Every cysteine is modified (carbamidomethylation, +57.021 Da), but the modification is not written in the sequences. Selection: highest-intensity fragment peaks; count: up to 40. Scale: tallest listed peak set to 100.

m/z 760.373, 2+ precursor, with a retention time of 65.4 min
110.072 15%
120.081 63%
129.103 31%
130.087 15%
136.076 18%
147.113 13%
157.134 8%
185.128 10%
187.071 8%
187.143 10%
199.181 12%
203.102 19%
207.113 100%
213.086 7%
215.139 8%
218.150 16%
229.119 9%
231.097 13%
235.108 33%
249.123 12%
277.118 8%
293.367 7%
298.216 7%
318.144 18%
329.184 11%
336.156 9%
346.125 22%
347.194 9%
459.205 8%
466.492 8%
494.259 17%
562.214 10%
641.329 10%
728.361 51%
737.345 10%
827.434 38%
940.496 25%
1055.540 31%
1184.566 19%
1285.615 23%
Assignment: SFTEDLVSFFEAK (0.99)
Modifications: none
Protein match: ATP synthase subunit alpha (atpA, B0MJ79)
Position in protein: 459-471
Precursor neutral mass: 1518.731 Da
Order taken from the database: S1-F2
Assigned peaks: {"y1": 147.113, "y2": 218.150, "y3": 347.194, "y4": 494.259, "y5": 641.329, "y6": 728.361, "y7": 827.434, "y8": 940.496, "y9": 1055.540, "y10": 1184.566, "y11": 1285.615, "b2": 235.108, "b3": 336.156, "y1-H2O": 129.103, "y1-NH3": 130.087, "y3-H2O": 329.184, "b3-H2O": 318.144, "b5-H2O": 562.214, "a2": 207.113, "TE-CO internal": 203.102, "TE-H2O internal": 213.086, "DL internal": 229.119, "TE internal": 231.097, "FT internal": 249.123, "FE internal": 277.118, "TED internal": 346.125, "TEDL internal": 459.205, "immonium F": 120.081}

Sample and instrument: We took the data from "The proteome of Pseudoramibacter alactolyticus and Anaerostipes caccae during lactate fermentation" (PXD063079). Species listed for the study: Anaerostipes caccae and Pseudoramibacter alactolyticus. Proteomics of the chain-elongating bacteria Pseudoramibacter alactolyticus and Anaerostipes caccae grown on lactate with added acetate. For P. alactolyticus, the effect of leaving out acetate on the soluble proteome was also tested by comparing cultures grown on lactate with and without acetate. Sample details: material: cells; time: mid-exponential phase. For digestion, trypsin was used. Spectra were recorded on Q Exactive using HCD fragmentation.